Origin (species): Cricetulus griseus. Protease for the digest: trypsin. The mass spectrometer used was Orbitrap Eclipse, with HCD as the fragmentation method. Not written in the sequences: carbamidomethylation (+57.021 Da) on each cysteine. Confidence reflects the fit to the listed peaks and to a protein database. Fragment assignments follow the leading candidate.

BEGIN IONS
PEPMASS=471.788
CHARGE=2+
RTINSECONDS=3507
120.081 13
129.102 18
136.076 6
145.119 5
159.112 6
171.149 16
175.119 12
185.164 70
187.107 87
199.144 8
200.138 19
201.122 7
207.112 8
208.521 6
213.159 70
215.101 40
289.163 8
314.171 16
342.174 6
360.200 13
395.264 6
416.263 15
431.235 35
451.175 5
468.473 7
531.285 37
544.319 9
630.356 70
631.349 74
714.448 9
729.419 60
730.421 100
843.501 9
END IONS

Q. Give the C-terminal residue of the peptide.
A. R, that is, arginine.

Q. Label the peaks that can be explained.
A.
175.119  y1 +R
289.163  y3 +GG
360.200  y4 +A
431.235  y5 +A
544.319  y6 +L
631.349  y7 +S
730.421  y8 +V
843.501  y9 +L
213.159  b2 +VL
185.164  a2
159.112  internal VS-CO
187.107  internal VS
201.122  internal SL

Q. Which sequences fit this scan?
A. VLVSLAAGGR
Est. probability: 99%
Apparently also in the isolation window: DVVVDIQR (2+, m/z 472.26): b2 215.101, b3 314.171, y3 416.263, y4 531.285, y5 630.356, y6 729.419